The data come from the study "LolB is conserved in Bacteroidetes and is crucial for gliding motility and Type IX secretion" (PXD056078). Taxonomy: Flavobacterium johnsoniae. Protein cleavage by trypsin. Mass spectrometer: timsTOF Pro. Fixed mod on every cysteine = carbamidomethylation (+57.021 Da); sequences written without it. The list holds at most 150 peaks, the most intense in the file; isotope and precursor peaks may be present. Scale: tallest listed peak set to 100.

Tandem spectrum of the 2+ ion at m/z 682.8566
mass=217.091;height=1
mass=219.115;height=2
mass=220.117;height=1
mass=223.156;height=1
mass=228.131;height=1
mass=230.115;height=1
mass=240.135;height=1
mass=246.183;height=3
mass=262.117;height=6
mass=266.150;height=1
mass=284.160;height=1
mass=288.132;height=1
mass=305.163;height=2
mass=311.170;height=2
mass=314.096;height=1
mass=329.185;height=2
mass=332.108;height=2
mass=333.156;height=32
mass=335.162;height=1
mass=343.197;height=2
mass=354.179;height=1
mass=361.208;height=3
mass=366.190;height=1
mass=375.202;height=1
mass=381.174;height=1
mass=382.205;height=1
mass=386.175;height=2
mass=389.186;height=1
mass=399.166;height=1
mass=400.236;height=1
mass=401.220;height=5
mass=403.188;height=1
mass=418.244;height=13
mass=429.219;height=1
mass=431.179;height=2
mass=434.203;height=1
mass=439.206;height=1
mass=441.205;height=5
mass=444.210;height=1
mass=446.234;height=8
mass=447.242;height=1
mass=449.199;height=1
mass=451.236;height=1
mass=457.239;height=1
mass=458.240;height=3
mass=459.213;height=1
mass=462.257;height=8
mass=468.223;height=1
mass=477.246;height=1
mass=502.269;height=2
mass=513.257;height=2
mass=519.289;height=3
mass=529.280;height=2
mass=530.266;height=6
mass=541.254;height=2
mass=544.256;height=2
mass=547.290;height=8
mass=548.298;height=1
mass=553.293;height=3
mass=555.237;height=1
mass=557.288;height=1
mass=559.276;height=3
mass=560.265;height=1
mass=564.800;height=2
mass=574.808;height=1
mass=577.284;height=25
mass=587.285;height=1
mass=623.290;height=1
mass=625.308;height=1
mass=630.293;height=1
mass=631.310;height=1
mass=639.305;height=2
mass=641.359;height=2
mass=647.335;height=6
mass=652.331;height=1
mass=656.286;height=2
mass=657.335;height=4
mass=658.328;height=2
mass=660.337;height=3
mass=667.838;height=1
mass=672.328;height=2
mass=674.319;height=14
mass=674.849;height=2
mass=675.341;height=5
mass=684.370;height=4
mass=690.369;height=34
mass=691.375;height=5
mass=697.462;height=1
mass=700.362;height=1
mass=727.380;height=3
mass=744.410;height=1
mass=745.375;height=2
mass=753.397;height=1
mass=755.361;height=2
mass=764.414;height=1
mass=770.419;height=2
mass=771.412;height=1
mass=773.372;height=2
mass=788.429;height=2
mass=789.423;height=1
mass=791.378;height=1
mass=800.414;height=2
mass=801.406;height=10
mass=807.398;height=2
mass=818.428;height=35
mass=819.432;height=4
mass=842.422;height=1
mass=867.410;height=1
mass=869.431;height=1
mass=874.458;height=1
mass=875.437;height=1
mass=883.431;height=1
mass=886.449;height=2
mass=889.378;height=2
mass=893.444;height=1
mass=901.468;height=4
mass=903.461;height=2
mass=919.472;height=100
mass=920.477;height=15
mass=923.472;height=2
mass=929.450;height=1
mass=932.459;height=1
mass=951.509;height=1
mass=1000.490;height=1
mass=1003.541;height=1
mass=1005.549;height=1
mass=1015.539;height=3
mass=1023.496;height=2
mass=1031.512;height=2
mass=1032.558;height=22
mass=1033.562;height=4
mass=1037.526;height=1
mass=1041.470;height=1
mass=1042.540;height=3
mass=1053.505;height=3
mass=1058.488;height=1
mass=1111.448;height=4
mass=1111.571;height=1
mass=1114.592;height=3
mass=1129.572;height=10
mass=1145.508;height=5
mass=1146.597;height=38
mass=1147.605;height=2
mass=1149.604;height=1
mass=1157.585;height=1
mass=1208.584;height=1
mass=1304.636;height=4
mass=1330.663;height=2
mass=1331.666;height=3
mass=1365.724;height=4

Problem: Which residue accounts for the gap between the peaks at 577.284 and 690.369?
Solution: Difference 113.085, in line with leucine or isoleucine (L/I) (residue mass 113.084).

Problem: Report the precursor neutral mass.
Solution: Using (m/z − 1.00728) × 2, the mass is 1363.699 Da.

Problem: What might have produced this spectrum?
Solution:
#1 AFNITQIDTDVK	99%

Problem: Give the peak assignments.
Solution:
219.115: b2
220.117: b2 M+1
230.115: internal-TQ
246.183: y2
262.117: internal-FN
305.163: a3
311.170: internal-NIT-H2O
314.096: internal-DTD-H2O
329.185: internal-NIT
332.108: internal-DTD
333.156: b3
343.197: y3-H2O
361.208: y3
375.202: internal-FNI
418.244: a4
429.219: b4-NH3
431.179: internal-DTDV
446.234: b4
451.236: y8-H2O++
457.239: internal-NITQ
462.257: y4
519.289: a5
529.280: b5-H2O
530.266: b5-NH3
547.290: b5
548.298: b5 M+1
559.276: y5-H2O
560.265: y5-NH3
564.800: y10-H2O++
577.284: y5
647.335: y11++
657.335: b6-H2O
658.328: b6-NH3
675.341: b6
690.369: y6
691.375: y6 M+1
770.419: b7-H2O
771.412: b7-NH3
788.429: b7
800.414: y7-H2O
801.406: y7-NH3
818.428: y7
819.432: y7 M+1
901.468: y8-H2O
903.461: b8
919.472: y8
920.477: y8 M+1
1015.539: y9-NH3
1032.558: y9
1033.562: y9 M+1
1129.572: y10-NH3
1146.597: y10
1147.605: y10 M+1